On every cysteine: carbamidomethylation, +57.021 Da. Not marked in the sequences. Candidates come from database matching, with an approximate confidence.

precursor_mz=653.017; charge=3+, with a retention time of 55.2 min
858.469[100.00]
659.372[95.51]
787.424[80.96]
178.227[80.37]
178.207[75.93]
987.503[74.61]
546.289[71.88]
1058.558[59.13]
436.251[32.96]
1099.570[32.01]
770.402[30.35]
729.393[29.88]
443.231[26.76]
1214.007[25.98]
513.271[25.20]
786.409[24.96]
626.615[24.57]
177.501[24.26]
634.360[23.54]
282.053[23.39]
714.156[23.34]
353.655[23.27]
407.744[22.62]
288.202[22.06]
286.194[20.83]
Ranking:
#1 K(+114.04)AETK(+114.04)LAEAQIEELR, 90%
Mods: a diglycine remnant of ubiquitin on K1 and a diglycine remnant of ubiquitin on K5
Intensity explained: 58%
Backbone bonds with an ion: 9 of 14
Peak assignments: 288.202 y(2); 443.231 b(3); 546.289 y(4); 659.372 y(5); 770.402 y(6)-NH3; 786.409 b(5); 787.424 y(6); 858.469 y(7); 987.503 y(8); 1058.558 y(9); 1099.570 b(8)

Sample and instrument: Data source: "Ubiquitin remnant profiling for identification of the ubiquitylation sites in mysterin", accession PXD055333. The sample is from Homo sapiens. Sample details: strain: HEK293T; material: cells; genotype: mysterin RING finger mutant (H4014N) overexpression; extract: K-ε-GG ubiquitin remnant peptide enrichment. The enzyme used for digestion was trypsin. Recorded with HCD fragmentation (instrument: Orbitrap Fusion Lumos).